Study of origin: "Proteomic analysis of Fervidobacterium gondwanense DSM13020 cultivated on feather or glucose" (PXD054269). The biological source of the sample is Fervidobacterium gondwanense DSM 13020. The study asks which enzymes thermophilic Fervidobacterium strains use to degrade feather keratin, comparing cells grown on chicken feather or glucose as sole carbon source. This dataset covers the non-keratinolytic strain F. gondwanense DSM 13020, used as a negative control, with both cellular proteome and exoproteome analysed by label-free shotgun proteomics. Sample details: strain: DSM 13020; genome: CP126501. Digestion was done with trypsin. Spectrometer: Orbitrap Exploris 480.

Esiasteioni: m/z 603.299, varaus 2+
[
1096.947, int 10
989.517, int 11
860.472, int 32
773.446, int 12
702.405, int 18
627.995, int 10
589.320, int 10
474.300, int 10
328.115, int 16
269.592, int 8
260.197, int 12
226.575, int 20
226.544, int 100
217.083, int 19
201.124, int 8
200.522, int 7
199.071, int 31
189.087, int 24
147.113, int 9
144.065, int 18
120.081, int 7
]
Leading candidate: DTESALDDVIK
Chance of being right: 99%
Modifications: none; Formula: C50H84N12O22; Explained intensity: 50%; Cleavages seen: 7 of 10; From protein: M18 family aminopeptidase (SAMN02745226_00686, A0A1M7SBR1); Observed mass: 1204.583 Da; Order taken from the database: D1-T2, D7-V9
Labelled peaks:
y1: 147.113
y2: 260.197
y5: 589.320
y6: 702.405
y7: 773.446
y8: 860.472
y9: 989.517
b2: 217.083
b2-H2O: 199.071
b3-H2O: 328.115
a2: 189.087